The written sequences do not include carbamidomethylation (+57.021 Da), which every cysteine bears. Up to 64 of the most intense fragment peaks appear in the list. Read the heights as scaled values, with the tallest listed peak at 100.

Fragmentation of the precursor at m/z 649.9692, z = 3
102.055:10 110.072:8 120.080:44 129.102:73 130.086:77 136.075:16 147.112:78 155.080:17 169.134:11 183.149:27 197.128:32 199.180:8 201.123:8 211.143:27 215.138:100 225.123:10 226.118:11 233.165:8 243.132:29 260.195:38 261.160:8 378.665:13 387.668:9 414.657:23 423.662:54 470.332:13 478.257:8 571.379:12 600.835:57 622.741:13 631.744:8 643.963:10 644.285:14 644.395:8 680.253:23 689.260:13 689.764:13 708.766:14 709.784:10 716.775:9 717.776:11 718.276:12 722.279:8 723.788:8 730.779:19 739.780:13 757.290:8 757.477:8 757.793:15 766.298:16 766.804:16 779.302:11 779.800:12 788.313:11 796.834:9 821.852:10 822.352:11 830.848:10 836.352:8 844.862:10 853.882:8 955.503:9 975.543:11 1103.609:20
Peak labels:
a1	102.055
immonium F	120.080
y1-H2O	129.102
y1-NH3	130.086
immonium Y	136.075
y1	147.112
a2	215.138
b2-H2O	225.123
b2	243.132
y2	260.195
y4	470.332
y9^2+	478.257
y5	571.379
prec-H2O^3+	643.963
prec-NH3^3+	644.285
y14^2+	796.834
y15-NH3^2+	844.862
y9	955.503
Top hit: ELLSSYDFPGDDTPIIK + a calcium ion in place of two protons (+37.947 Da) (site open) (possible)
Precursor neutral mass: 1946.886 Da

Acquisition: For digestion, trypsin was used. Measured on Q Exactive (HCD).